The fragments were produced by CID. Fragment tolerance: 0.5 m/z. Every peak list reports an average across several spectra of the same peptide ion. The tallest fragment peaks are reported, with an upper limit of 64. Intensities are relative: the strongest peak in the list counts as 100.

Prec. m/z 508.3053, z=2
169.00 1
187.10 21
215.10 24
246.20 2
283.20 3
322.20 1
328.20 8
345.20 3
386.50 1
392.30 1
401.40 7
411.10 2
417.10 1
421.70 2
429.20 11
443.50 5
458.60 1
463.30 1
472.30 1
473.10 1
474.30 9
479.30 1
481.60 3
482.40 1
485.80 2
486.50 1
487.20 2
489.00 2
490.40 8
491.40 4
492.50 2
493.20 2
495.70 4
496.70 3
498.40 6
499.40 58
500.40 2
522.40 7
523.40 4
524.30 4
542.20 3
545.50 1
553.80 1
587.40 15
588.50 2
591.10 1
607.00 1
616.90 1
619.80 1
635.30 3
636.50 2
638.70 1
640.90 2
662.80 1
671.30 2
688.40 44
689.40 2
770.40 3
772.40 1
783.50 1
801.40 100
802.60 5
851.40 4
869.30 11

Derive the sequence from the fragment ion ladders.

Since the precursor at m/z 508.3053 has charge 2+, its neutral mass is 1014.596 Da.

For the y series, read from the C-terminus and start from water plus a proton (19.018):
y? 345.20: +326.18 = possibly Y + Y
y? 474.30: +129.10 = E
y? 587.40: +113.10 = L/I
y? 688.40: +101.00 = T
y? 801.40: +113.00 = L/I
Final y -> MH+: 214.20 = a gap that fits D + V, or L/I + T (order open)

In the b series, reading runs from the N-terminus and begins at a proton (1.007):
b2 215.10: +214.09 = a gap that fits D + V, or L/I + T (order open)
b3 328.20: +113.10 = L/I
b4 429.20: +101.00 = T
b5 542.20: +113.00 = L/I
b6 671.30: +129.10 = E
b7 770.40: +99.10 = V
b8 869.30: +98.90 = V
Final b -> MH+ less water: 128.29 = K/Q

So far the sequence reads <gap 214.09>LTLEVV(K/Q), with masses in place of the unread parts. I and L are not distinguished.

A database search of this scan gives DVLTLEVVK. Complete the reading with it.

DV accounts for the 214.09 gap (calc. 214.095).
Its calculated mass is 1014.596 Da, and the precursor gives 1014.596.

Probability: 99%
What each peak is: y(3) = 345.20, y(4) = 474.30, y(5) = 587.40, y(6) = 688.40, y(7) = 801.40, b(2) = 215.10, b(3) = 328.20, b(4) = 429.20, b(5) = 542.20, b(6) = 671.30, b(7) = 770.40, b(8) = 869.30, b(5)-H2O = 524.30, b(8)-H2O = 851.40, a(2) = 187.10, precursor-H2O(2+) = 499.40, y(5) M+1 = 588.50, y(6) M+1 = 689.40, y(7) M+1 = 802.60